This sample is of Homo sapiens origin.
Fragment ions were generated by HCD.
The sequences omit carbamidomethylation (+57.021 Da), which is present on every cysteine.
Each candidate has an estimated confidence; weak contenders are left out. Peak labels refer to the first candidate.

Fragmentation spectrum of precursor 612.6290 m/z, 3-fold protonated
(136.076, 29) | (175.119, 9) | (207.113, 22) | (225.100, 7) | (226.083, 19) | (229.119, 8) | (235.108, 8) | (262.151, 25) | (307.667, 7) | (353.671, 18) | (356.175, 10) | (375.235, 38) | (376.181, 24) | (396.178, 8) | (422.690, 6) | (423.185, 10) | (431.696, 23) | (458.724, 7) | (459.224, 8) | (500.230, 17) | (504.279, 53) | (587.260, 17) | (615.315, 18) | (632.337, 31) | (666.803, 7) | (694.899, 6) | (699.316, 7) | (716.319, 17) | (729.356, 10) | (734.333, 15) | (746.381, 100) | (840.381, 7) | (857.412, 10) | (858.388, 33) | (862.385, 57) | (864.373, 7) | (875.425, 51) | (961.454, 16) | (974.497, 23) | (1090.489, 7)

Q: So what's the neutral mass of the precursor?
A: Mass (neutral) 1834.865 Da, computed as (m/z − 1.00728) × 3.

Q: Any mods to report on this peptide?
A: No modifications to list.

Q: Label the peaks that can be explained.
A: 136.076 Imm-Y | 175.119 y1 | 207.113 a2 | 225.100 int(HS) | 229.119 int(VE) | 235.108 b2 | 262.151 y2 | 307.667 y5-H2O++ | 375.235 y3 | 422.690 b7-H2O++ | 423.185 b7-NH3++ | 431.696 b7++ | 500.230 b4 | 504.279 y4 | 587.260 b5 | 615.315 y5-NH3 | 632.337 y5 | 666.803 b11++ | 716.319 b6-H2O | 729.356 y6-NH3 | 734.333 b6 | 746.381 y6 | 857.412 y7-H2O | 862.385 b7 | 875.425 y7 | 961.454 b8 | 974.497 y8 | 1090.489 b9

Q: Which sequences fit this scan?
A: AYQHSFQVENQELSR, probability 99%

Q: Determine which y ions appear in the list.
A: y1, y2, y3, y4, y5, y6, y7 and y8.

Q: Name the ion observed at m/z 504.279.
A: The peak at m/z 504.279 is assigned to y4, which represents the last 4 residues (ELSR), charge 1+.